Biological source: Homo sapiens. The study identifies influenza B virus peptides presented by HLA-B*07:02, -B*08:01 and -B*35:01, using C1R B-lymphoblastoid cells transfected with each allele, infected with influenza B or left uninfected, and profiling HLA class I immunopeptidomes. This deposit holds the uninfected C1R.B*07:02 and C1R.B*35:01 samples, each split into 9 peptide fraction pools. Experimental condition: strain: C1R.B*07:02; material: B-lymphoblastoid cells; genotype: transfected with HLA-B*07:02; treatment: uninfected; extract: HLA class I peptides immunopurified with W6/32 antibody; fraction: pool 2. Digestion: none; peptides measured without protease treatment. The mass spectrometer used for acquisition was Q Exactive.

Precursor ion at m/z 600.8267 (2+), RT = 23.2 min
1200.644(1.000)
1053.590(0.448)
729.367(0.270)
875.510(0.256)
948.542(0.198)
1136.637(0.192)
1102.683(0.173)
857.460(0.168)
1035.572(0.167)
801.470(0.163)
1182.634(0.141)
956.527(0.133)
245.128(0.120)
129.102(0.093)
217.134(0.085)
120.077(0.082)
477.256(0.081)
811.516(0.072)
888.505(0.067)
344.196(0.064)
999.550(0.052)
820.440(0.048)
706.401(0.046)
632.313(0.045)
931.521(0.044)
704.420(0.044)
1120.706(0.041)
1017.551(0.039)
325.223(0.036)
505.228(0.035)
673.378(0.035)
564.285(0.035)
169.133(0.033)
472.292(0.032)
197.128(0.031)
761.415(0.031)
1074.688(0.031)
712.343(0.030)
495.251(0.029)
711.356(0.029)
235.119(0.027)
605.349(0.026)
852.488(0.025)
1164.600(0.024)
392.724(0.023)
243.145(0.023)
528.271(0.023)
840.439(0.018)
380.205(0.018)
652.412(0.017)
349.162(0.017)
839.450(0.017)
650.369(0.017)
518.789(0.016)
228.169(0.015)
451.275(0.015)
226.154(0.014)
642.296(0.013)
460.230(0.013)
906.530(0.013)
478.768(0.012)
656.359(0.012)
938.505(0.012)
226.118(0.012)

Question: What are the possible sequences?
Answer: {"FPVKPHNKSF": "90%"}

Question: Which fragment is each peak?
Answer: 495.251 y4, 632.313 y5, 729.367 y6, 857.460 y7, 956.527 y8, 478.768 y8(2+), 1053.590 y9, 245.128 b2, 344.196 b3, 472.292 b4, 706.401 b6, 820.440 b7, 948.542 b8, 1035.572 b9, 711.356 y6-18, 712.343 y6-17, 839.450 y7-18, 840.439 y7-17, 1017.551 b9-18, 217.134 a2, 1200.644 precursor, 169.133 int. PV-28, 197.128 int. PV, 226.154 int. KP, 228.169 int. VK, 235.119 int. PH, 243.145 int. NK, 325.223 int. PVK, 349.162 int. PHN, 380.205 int. HNK, 477.256 int. KPHN, 564.285 int. PHNKS, 673.378 int. PVKPHN

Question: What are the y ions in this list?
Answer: y4, y5, y6, y7, y8 and y9.

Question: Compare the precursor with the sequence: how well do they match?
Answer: From the calculated m/z, 600.8298, an error of -5.2 ppm follows.

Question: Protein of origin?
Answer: Jerky protein homolog (JRK, O75564), residues 406 to 415.

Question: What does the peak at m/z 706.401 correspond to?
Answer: m/z 706.401, ion b6, the first 6 residues (FPVKPH), charge 1+.